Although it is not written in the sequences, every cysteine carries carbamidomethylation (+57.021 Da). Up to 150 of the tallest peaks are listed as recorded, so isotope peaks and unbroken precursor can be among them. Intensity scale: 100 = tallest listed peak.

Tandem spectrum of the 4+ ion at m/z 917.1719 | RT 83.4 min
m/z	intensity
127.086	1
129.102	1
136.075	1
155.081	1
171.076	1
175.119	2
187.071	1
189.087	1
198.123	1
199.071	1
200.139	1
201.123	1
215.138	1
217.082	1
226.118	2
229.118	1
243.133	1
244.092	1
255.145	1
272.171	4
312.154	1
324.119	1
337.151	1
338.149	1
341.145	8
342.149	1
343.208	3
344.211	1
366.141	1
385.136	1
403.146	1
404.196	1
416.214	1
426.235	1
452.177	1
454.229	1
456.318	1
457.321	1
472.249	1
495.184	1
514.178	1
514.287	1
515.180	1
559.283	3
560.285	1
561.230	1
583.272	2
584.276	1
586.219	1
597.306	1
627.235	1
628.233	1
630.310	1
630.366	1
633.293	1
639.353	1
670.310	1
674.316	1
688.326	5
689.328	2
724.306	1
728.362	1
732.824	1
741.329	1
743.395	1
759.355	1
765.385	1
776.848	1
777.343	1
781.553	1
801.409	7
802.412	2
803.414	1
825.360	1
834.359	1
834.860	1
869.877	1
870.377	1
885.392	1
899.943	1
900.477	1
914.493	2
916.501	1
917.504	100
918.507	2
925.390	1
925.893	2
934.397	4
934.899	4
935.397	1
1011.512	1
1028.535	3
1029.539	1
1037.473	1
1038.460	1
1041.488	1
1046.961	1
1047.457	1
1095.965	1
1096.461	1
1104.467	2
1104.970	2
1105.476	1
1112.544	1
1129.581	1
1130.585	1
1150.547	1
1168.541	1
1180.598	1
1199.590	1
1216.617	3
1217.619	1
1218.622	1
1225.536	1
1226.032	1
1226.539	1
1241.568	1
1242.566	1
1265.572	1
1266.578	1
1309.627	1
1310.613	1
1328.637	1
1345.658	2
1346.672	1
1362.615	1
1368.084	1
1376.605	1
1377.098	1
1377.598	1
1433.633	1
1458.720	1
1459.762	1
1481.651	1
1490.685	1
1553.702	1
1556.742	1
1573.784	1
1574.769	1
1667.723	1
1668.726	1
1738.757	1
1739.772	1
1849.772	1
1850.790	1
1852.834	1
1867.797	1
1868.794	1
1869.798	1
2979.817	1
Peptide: GPGGNEDGPQKLDSEADAEPQDLESTNLLESEAPR
Certainty: 99%
Could also be: none
Mods: none
Elemental formula: C150H237N43O64
Theoretical neutral mass: 3664.6613 Da
Precursor error: -0.8 ppm
Share of listed intensity explained: 47%
Bonds covered: 24 of 34
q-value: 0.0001
Identified fragments: [(127.09, "a2"), (155.08, "b2"), (171.08, "internal ST-H2O"), (175.12, "y1"), (187.07, "internal AD"), (189.09, "internal ST"), (198.12, "internal PQ-CO"), (199.07, "internal SE-H2O"), (201.12, "internal LD-CO"), (215.14, "internal LE-CO"), (217.08, "internal SE"), (226.12, "internal PQ"), (229.12, "internal LD"), (243.13, "internal LE"), (244.09, "internal NE"), (255.15, "y2-NH3"), (272.17, "y2"), (341.15, "internal PQD"), (342.15, "internal PQD isotope"), (343.21, "y3"), (344.21, "y3 isotope"), (366.14, "b5-NH3"), (403.15, "internal DSEA"), (416.21, "internal STNL"), (454.23, "internal PQDL"), (472.25, "y4"), (495.18, "b6-NH3"), (559.28, "y5"), (560.29, "y5 isotope"), (583.27, "internal PQDLE"), (584.28, "internal PQDLE isotope"), (627.24, "b7"), (628.23, "b7 isotope"), (633.29, "b13²⁺"), (670.31, "y6-H2O"), (688.33, "y6"), (689.33, "y6 isotope"), (741.33, "b15²⁺"), (776.85, "b16²⁺"), (777.34, "b16²⁺ isotope"), (801.41, "y7"), (802.41, "y7 isotope"), (803.41, "y7 2nd isotope"), (825.36, "b17-H2O²⁺"), (834.36, "b17²⁺"), (834.86, "b17²⁺ isotope"), (869.88, "b18²⁺"), (870.38, "b18²⁺ isotope"), (899.94, "y16²⁺"), (914.49, "y8"), (925.39, "b19-H2O²⁺"), (925.89, "b19-H2O²⁺ isotope"), (934.40, "b19²⁺"), (934.90, "b19²⁺ isotope"), (935.40, "b19²⁺ 2nd isotope"), (1011.51, "y9-NH3"), (1028.54, "y9"), (1029.54, "y9 isotope"), (1037.47, "b11"), (1046.96, "b21²⁺"), (1047.46, "b21²⁺ isotope"), (1095.97, "b22-NH3²⁺"), (1096.46, "b22-NH3²⁺ isotope"), (1104.47, "b22²⁺"), (1104.97, "b22²⁺ isotope"), (1105.48, "b22²⁺ 2nd isotope"), (1129.58, "y10"), (1130.59, "y10 isotope"), (1150.55, "b12"), (1199.59, "y11-NH3"), (1216.62, "y11"), (1217.62, "y11 isotope"), (1218.62, "y11 2nd isotope"), (1225.54, "b24²⁺"), (1226.03, "b24²⁺ isotope"), (1226.54, "b24²⁺ 2nd isotope"), (1265.57, "b13"), (1266.58, "b13 isotope"), (1328.64, "y12-NH3"), (1345.66, "y12"), (1346.67, "y12 isotope"), (1368.08, "b27-NH3²⁺"), (1376.61, "b27²⁺"), (1377.10, "b27²⁺ isotope"), (1377.60, "b27²⁺ 2nd isotope"), (1481.65, "b15"), (1556.74, "y14-NH3"), (1573.78, "y14"), (1667.72, "b17"), (1668.73, "b17 isotope"), (1738.76, "b18"), (1739.77, "b18 isotope"), (1849.77, "b19-H2O"), (1850.79, "b19-H2O isotope"), (1867.80, "b19"), (1868.79, "b19 isotope"), (1869.80, "b19 2nd isotope")]

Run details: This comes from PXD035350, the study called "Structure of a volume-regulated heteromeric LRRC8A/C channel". Organisms in this study: Homo sapiens and Mus musculus. Proteolytic enzyme: trypsin. Instrument: Orbitrap Exploris 480.